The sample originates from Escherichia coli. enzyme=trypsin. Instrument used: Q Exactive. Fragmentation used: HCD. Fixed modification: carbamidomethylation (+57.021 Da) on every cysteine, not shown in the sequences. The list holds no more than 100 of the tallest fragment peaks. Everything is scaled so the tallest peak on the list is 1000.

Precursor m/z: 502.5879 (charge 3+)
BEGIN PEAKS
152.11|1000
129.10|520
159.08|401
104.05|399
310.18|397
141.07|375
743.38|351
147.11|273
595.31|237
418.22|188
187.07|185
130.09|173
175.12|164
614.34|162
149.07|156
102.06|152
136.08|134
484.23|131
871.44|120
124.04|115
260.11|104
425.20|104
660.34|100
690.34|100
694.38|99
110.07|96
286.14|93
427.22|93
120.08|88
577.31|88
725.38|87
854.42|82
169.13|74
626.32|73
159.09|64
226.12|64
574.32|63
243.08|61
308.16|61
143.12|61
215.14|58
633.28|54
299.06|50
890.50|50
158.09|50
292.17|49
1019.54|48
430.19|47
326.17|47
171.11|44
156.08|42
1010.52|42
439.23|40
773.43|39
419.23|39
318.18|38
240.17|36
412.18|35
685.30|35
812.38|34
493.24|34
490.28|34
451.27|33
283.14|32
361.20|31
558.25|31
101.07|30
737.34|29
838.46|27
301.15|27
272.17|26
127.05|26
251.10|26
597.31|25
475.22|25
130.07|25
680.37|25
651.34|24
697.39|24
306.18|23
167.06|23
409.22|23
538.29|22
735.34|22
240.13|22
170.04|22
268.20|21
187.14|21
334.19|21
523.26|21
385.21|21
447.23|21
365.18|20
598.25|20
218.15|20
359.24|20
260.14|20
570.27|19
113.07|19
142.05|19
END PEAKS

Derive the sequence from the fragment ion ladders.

Precursor: m/z 502.5879; charge: 3+; neutral mass: 1504.742 Da.

Starting from water plus a proton (19.018), the y series reads from the C-terminus:
y1 147.11: +128.09 = K
y2 310.18: +163.07 = Y
y3 425.20: +115.02 = D
y4 538.29: +113.09 = L/I
y5 595.31: +57.02 = G
y6 694.38: +99.07 = V
y ion 890.50: +196.12 = a gap that may be P + V (this step gives no order)
y ion 1019.54: +129.04 = E
From the final y ion to the whole peptide (MH+): 486.21 = residues not identified by this step

b series, read from the N-terminus, starting from a proton (1.007):
b ion 187.07: +186.06 = a gap that may be W, or A + D, or E + G (this step gives no order)
b ion 812.38: +625.31 = residues not identified by this step

The complement of y 1019.54 lies 300.15 from b 187.07: residues not identified by this step

Result: (186.06 Da)(300.15 Da)E(196.12 Da)VGLDYK, incomplete where a mass is shown. I and L are not distinguished.

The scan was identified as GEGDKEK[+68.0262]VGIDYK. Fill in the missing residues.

GE weighs 186.064, for the gap of 186.06.
GDK weighs 300.143, for the gap of 300.15.
K[+68.0262] weighs 196.121, for the gap of 196.12.
The peptide's calculated mass is 1504.741 Da.

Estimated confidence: almost certain, 99%
Ion assignments: 102.06 [imm E], 129.10 [y1-H2O], 130.09 [y1-NH3], 136.08 [imm Y], 147.11 [y1], 159.08 [a2], 187.07 [b2], 286.14 [internal GID], 292.17 [y2-H2O], 301.15 [internal GDK], 310.18 [y2], 385.21 [internal VGID], 425.20 [y3], 430.19 [internal EGDK], 538.29 [y4], 574.32 [y9++], 595.31 [y5], 598.25 [b6-H2O], 651.34 [y11-H2O++], 660.34 [y11++], 694.38 [y6], 812.38 [b7], 890.50 [y7], 1019.54 [y8]